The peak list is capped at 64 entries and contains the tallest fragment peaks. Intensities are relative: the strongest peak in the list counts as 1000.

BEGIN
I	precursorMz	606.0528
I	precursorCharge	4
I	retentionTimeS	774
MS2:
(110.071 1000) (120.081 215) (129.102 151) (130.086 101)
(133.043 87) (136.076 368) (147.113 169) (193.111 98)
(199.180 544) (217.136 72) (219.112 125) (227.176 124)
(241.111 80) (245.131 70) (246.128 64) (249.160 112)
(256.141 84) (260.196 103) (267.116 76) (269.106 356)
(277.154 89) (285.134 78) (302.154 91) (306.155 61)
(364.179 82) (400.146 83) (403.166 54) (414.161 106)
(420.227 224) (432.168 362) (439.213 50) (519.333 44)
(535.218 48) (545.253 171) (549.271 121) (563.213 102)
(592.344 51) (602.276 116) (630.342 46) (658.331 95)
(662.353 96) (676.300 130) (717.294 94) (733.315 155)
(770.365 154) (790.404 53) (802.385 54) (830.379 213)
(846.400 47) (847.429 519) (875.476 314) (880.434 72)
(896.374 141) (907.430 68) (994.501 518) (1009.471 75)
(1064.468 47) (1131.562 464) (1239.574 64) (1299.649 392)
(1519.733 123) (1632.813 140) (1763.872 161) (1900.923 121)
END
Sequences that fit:
  LLYMHMLGYPAHFGQLEC(+57.02)LK, 99%
Error: -0.9 ppm
Share of listed intensity explained: 76%
Backbone bonds with an ion: 15 of 19
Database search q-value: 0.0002
Observed mass: 2420.182 Da
Peak labels:
mz,ion
110.071,imm. H
199.180,a2
847.429,y7
994.501,y8
1131.562,y9
1299.649,y11
136.076,imm. Y
432.168,int. YMH
269.106,int. MH
420.227,y3
120.081,imm. F
545.253,int. LYMH
147.113,y1
1763.872,y15
129.102,y1-H2O
1632.813,y14
227.176,b2
1519.733,y13
549.271,y4
1900.923,y16
249.160,int. LY-CO
260.196,y2
563.213,int. YMHM
130.086,y1-NH3
662.353,y5
658.331,b5
302.154,int. MLG
277.154,int. LY
133.043,imm. C(cam)
400.146,int. MHM
241.111,int. MH-CO
285.134,int. HF
217.136,int. ML-CO
880.434,b15++
245.131,int. ML
306.155,int. PAH
403.166,int. LEC(+57.02)
790.404,y6
439.213,int. HMLG
630.342,a5

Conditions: Conditions of this sample: material: cells. Digest: trypsin. These spectra were measured on Orbitrap Fusion Lumos.